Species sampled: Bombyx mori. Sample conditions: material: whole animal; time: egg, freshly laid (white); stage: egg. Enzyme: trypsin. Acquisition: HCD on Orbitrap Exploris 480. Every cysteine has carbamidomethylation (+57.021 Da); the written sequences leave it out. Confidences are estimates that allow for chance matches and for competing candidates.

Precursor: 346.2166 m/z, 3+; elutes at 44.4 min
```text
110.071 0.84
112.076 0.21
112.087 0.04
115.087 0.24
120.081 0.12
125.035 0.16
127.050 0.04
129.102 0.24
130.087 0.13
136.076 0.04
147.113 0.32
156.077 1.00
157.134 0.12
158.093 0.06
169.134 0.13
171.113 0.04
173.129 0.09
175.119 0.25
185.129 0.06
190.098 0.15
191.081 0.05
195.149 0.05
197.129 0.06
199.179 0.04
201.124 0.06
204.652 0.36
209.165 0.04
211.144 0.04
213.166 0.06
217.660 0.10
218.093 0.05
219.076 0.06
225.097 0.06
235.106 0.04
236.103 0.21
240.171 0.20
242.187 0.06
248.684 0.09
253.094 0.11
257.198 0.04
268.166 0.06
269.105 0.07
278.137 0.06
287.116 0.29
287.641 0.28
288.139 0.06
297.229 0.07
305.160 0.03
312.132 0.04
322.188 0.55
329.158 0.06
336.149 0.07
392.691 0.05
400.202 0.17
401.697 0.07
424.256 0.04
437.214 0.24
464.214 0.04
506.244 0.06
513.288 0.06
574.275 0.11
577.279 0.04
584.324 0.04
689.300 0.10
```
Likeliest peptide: KKPVALLMH
Certainty: 99%
Monoisotopic mass: 1035.6263 Da; Precursor error: +1.6 ppm; Explained intensity: 34%; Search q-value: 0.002; From protein: Egg-specific protein (693022, Q17219); Protein's organism: Bombyx mori; Specificity: one end was not made by the enzyme; Order not fixed by the main ion series: P3-V4
Marked peaks: imm(H) = 110.071, b2++ = 129.102, y1 = 156.077, b2-NH3 = 240.171, b2 = 257.198, internal-PVA = 268.166, y2-H2O = 269.105, y2 = 287.116, y3 = 400.202, y4 = 513.288, y5 = 584.324